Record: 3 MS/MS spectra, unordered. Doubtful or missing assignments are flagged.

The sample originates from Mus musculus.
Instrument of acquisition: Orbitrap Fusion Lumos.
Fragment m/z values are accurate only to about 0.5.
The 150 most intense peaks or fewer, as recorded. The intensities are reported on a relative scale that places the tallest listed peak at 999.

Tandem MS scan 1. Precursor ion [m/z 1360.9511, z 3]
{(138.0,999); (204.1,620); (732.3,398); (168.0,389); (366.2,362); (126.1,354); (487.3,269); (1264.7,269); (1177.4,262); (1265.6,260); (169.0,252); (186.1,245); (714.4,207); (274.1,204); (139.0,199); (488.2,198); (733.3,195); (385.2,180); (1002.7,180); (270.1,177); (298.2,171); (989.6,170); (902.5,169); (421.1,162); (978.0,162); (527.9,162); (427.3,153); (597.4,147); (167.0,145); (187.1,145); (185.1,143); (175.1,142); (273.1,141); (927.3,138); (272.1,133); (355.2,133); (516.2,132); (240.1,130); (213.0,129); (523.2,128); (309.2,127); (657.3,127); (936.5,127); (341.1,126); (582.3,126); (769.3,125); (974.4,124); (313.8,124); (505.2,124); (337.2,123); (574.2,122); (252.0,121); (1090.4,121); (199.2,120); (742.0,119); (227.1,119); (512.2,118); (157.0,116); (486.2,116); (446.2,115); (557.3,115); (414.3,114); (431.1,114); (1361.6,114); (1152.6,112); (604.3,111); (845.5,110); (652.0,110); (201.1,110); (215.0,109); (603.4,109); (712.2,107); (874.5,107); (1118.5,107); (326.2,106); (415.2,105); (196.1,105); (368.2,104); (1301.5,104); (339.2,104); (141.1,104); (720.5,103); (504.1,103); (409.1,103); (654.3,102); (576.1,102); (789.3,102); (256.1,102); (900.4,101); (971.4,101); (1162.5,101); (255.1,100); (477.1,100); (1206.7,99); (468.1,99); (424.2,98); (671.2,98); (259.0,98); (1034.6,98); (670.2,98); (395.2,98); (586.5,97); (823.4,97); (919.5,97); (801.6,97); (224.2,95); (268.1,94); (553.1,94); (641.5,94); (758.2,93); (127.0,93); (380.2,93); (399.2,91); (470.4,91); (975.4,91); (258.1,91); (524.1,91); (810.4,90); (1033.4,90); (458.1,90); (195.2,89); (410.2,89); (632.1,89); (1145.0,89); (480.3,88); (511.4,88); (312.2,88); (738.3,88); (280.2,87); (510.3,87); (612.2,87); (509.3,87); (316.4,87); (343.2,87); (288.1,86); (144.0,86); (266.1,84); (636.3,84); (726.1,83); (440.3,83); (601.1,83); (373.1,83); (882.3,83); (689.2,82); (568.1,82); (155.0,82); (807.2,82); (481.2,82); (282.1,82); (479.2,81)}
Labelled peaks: -
Candidate: unidentified

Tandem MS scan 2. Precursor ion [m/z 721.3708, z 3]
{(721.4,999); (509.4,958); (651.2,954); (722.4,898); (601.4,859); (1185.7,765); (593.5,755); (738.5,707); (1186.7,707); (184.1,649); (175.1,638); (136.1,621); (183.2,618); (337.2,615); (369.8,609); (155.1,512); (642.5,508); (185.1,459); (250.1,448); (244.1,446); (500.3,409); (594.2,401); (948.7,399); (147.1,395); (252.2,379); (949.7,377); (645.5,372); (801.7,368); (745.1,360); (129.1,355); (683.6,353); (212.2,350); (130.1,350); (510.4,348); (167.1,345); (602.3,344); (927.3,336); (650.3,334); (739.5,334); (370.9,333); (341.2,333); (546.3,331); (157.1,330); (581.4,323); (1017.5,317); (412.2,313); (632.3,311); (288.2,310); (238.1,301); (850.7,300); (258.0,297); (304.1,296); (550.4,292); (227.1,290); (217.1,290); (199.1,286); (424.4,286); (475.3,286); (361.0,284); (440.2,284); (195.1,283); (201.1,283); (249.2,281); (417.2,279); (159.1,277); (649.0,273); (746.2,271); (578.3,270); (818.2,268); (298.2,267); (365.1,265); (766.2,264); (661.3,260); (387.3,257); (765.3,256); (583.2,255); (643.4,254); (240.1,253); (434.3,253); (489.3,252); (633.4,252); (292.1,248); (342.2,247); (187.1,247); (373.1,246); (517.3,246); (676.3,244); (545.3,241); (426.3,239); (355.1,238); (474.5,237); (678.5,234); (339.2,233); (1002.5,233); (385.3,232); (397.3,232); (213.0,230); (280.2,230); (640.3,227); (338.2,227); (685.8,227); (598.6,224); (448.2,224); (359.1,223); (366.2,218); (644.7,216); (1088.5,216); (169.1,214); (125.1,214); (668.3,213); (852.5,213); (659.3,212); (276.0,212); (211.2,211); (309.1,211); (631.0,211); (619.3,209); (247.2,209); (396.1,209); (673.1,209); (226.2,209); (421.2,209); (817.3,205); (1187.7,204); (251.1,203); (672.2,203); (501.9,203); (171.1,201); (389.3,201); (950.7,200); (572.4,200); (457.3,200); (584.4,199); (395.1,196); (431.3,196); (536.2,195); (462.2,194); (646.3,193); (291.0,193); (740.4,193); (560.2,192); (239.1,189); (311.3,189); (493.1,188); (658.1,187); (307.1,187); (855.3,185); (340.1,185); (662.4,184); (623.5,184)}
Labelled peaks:
- 175.1: y1 +R
- 288.2: y2 +I
- 387.3: y3 +V
- 500.3: y4 +I
- 601.4: y5 +T
- 738.5: y6 +H
- 948.7: y8 +PL
- 642.5: y11^2 +PAS(ph)
- 850.7: y15^2
- 683.6: y19^3
- 212.2: b2 +NP
- 309.1: b3 +P
- 195.1: b2-17
- 292.1: b3-17
- 184.1: a2
- 602.3: y5 M+1
- 739.5: y6 M+1
Candidate: NPPGPISSEPAS(ph)PLHTIVIR, probability 0.98
Formula: C93H153N26O31P
Error: -1.2 ppm
Protein: SLIT-ROBO Rho GTPase-activating protein 3 (Srgap3, Q812A2)
Position in protein: 1000-1019

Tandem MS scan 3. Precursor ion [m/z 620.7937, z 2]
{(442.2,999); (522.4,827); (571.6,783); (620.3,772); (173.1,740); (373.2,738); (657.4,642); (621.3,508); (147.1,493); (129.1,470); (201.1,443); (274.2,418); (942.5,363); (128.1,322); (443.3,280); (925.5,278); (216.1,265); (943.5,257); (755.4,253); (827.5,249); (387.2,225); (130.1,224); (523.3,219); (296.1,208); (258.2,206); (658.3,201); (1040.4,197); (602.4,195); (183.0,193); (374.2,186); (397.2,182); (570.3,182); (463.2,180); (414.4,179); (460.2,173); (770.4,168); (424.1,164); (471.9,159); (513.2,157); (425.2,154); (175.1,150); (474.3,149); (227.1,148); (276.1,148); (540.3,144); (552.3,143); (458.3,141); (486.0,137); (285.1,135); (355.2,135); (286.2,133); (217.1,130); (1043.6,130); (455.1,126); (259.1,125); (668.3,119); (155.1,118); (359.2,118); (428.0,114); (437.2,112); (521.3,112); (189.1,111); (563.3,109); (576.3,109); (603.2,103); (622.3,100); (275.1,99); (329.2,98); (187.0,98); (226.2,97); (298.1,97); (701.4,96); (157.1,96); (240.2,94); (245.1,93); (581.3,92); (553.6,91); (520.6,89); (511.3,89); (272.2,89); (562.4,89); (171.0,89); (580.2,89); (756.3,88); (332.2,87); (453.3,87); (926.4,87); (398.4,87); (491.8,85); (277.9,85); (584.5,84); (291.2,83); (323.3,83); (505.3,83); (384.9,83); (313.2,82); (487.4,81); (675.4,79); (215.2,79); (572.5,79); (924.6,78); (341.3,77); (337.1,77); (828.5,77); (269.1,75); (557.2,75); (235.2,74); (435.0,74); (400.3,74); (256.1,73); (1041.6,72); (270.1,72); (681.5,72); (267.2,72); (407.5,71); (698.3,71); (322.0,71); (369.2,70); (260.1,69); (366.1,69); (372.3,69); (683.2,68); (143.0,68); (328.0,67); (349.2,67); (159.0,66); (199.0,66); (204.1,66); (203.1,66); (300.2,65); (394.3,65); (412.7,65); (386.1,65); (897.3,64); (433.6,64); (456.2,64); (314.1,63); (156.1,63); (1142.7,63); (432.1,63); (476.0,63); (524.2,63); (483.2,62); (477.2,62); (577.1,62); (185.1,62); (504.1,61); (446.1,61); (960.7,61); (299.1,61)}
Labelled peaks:
- 147.1: y1 +K
- 276.1: y2 +E
- 540.3: y4 +S(ph)P
- 668.3: y5 +K
- 755.4: y6 +S
- 925.5: y8 +GI
- 463.2: y8^2
- 1040.4: y9 +D
- 201.1: b2 +VT
- 701.4: b7
- 129.1: y1-18
- 258.2: y2-18
- 442.2: y4-98
- 570.3: y5-98
- 657.4: y6-98
- 827.5: y8-98
- 942.5: y9-98
- 1043.6: y10-98
- 522.4: y10-98^2
- 183.0: b2-18
- 298.1: b3-18
- 173.1: a2
- 355.2: b4-18 or y3-18
- 373.2: y3 or b4
- 770.4: y7-98 or b8-98
- 443.3: y4-98 M+1
- 658.3: y6-98 M+1
- 756.3: y6 M+1
- 828.5: y8-98 M+1
- 926.4: y8 M+1
- 943.5: y9-98 M+1
- 1041.6: y9 M+1
Candidate: VTDGISKS(ph)PEK, probability 0.98
Formula: C49H86N13O22P
Error: -1.6 ppm
Protein: Microtubule-associated protein 2 (Map2, P20357)
Position in protein: 1532-1542